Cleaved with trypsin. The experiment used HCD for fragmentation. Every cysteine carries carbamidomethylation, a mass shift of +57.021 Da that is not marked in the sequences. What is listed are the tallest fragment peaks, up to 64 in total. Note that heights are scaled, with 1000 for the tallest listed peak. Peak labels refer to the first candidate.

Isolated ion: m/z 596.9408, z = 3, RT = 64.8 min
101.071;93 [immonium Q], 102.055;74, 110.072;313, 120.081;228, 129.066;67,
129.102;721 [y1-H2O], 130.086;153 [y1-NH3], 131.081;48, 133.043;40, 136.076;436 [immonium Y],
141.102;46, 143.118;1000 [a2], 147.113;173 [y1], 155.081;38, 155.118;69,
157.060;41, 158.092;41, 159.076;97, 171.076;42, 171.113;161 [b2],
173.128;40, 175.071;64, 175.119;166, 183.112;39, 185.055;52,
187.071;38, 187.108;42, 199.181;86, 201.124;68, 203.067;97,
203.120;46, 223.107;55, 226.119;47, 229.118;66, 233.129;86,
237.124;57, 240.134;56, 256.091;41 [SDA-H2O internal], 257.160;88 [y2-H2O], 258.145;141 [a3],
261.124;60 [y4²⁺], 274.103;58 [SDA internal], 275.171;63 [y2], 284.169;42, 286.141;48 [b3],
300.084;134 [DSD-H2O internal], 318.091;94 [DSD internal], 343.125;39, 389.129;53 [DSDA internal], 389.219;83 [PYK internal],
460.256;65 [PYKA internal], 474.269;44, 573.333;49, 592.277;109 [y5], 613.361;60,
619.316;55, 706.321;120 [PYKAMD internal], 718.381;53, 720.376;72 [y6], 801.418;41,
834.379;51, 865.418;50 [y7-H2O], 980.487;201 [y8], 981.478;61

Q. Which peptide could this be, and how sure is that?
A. {"GIDSDASYPYKAMDQK": 0.99}

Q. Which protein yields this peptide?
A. Cathepsin S (CTSS, P25774), residues 197 to 212.

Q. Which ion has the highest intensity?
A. That's a2 at m/z 143.118, in other words the first 2 residues (GI), charge 1+, minus CO.

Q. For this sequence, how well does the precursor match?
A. Calculated m/z: 596.9418; error: -1.7 ppm.

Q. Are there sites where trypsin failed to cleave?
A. Yes; the enzyme missed 1, after K11.